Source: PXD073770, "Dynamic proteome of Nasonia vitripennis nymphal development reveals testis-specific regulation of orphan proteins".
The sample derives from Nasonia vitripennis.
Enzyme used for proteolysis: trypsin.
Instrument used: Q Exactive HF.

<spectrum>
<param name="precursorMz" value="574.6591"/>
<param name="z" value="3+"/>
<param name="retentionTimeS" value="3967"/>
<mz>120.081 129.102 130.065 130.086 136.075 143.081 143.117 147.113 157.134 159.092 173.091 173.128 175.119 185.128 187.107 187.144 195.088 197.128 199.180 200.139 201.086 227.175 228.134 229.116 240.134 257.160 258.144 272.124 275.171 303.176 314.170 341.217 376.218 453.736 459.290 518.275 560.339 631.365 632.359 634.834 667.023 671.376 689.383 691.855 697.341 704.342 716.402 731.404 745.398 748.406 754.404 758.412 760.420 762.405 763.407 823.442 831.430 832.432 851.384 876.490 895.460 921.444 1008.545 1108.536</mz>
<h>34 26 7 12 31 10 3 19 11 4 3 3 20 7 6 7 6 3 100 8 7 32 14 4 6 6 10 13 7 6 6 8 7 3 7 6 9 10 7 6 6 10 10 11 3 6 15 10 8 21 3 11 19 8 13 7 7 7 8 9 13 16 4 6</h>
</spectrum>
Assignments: 129.10 = y1-H2O | 130.09 = y1-NH3 | 147.11 = y1 | 199.18 = a2 | 227.18 = b2 | 257.16 = y2-H2O | 258.14 = y2-NH3 | 275.17 = y2 | 341.22 = IIN internal | 459.29 = y4 | 634.83 = y11++ | 671.38 = y6 | 691.86 = y12++ | 716.40 = y13-CH4SO++ | 748.41 = y13++ | 758.41 = y7 | 895.46 = y8 | 1008.55 = y9
Putative peptide: LIINLM[Oxidation]LHSPDAIQK, probability 99%
Precursor mass error: +0.5 ppm | Bond coverage: 10 of 14 | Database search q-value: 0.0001 | Protein match: Exportin-2 (100123062, A0A7M7G7W3) | Location: 96-110 | Taxon: Nasonia vitripennis | Neutral mass: 1720.955 Da | Order not shown by the fragments: L5-M6, P10-D11, A12-I13